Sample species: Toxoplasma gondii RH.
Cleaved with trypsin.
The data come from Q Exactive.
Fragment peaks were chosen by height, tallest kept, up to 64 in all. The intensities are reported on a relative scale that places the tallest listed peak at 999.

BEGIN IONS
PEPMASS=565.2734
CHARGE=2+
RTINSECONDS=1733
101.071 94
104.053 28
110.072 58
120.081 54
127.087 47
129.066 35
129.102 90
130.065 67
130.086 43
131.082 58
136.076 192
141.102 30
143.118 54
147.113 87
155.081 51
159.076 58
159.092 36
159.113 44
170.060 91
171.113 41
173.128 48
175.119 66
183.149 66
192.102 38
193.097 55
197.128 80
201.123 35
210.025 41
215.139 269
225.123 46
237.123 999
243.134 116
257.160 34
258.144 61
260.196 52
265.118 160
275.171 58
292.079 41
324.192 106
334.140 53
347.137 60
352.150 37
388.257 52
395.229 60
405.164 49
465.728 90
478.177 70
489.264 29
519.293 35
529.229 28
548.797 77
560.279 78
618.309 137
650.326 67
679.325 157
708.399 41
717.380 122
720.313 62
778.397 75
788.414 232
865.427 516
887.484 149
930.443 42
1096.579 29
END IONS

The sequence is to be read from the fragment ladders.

The precursor at m/z 565.2734 with charge 2+ has a neutral mass of 1128.532 Da.

y series, C-terminal end first, starting from the mass of water plus a proton (19.018):
y1 147.113: +128.095 = K
y2 275.171: +128.058 = Q
y3 388.257: +113.086 = L/I
y4 519.293: +131.036 = M
y5 679.325: +160.032 = C(+57.02)
y6 778.397: +99.072 = V
y7 865.427: +87.030 = S
Delta (MH+ - last y): 264.11 = tentatively T + Y, order unknown

Here is the b series, read from the N-terminus and starting from a proton (1.007):
b2 265.118: +264.111 = tentatively T + Y, order unknown
b3 352.150: +87.032 = S

What the steps support is [264.111]SVC(+57.02)MLQK; they leave the rest open. Mass does not tell L from I, so L stands for either.

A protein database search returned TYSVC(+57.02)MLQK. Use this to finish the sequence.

TY accounts for the 264.111 gap (calc. 264.111).
The whole peptide comes to 1128.531 Da, against 1128.532 measured.

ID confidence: 0.99
Peak assignments: 147.113 y1; 275.171 y2; 388.257 y3; 519.293 y4; 679.325 y5; 778.397 y6; 865.427 y7; 265.118 b2; 352.150 b3; 129.102 y1-H2O; 130.086 y1-NH3; 257.160 y2-H2O; 258.144 y2-NH3; 334.140 b3-H2O; 237.123 a2; 292.079 internal C(+57.02)M; 347.137 internal SVC(+57.02); 405.164 internal C(+57.02)ML; 478.177 internal SVC(+57.02)M; 101.071 immonium Q; 104.053 immonium M; 136.076 immonium Y